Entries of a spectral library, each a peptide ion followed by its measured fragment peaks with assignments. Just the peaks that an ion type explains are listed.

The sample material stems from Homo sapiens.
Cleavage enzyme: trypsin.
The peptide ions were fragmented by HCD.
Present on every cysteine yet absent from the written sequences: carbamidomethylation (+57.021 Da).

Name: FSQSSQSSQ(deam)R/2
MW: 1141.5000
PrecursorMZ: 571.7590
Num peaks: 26
101.072 31 Q immonium
120.081 73 F immonium
175.120 12 y1
198.088 6 internal-SQ-H2O
207.113 25 a2
216.099 14 internal-SQ
217.098 5 b2-H2O
235.108 11 b2
303.131 5 internal-SQS
304.162 2 y2
338.649 2 y6-NH3(2+)
345.157 8 b3-H2O
391.195 10 y3
445.703 25 y8-H2O(2+)
478.226 29 y4
589.259 6 y5-NH3
606.286 16 y5
693.317 44 y6
762.336 8 y7-H2O
763.330 2 y7-NH3
780.349 100 y7
890.395 4 y8-H2O
891.384 19 y8-NH3
908.407 37 y8
977.425 7 y9-H2O
995.441 34 y9
Assignment confidence: 0.99

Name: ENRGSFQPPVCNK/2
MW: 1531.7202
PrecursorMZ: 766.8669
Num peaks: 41
120.081 2 F immonium
129.102 18 y1-H2O
130.086 5 y1-NH3
133.043 4 C(cam) immonium
147.113 8 y1
226.119 6 internal-QP
244.129 5 y2-NH3
261.156 17 y2
275.081 4 internal-CN
294.181 6 internal-PPV
400.194 5 b3
401.186 2 b7-H2O(2+)
403.173 2 y3-H2O
404.160 7 y3-NH3
410.190 4 b7(2+)
421.186 32 y3
454.213 5 internal-PPVC
458.717 6 b8(2+)
507.243 5 b9(2+)
544.248 3 b5
556.776 2 b10(2+)
600.284 3 y5-NH3
617.308 14 y5
691.317 10 b6
693.832 2 y12-NH3(2+)
697.336 17 y6-NH3
702.345 12 y12(2+)
714.360 83 y6
757.861 17 precursor-H2O(2+)
758.360 31 precursor-NH3(2+)
791.380 17 a7
801.366 9 b7-H2O
819.374 100 b7
825.393 3 y7-NH3
916.427 7 b8
1084.554 17 a10
1112.550 22 b10
1133.549 2 y10
1244.584 3 a11
1272.580 8 b11
1386.630 4 b12
Assignment confidence: 0.99

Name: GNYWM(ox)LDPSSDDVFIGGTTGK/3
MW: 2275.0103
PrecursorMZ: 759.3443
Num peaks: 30
159.092 8 W immonium
172.072 4 b2
187.108 4 y2-NH3
201.124 4 internal-LD-CO
204.134 7 y2
229.119 4 internal-LD
233.165 19 internal-FI-CO
261.158 7 internal-FI
305.182 14 y3
318.092 4 internal-SDD
334.121 5 internal-WM(ox)
335.134 5 b3
463.251 16 y5
502.180 30 internal-PSSDD
502.260 5 y6-H2O
520.273 97 y6
633.356 72 y7
668.248 13 b5
690.836 15 y14(2+)
717.333 6 b6-CH4SO
764.301 7 b6-NH3
780.426 100 y8
879.497 15 y9
896.358 27 b7
994.520 7 y10
1109.541 16 y11
1196.582 8 y12
1380.660 6 y14
1397.535 15 b12
1496.593 8 b13
Assignment confidence: 0.99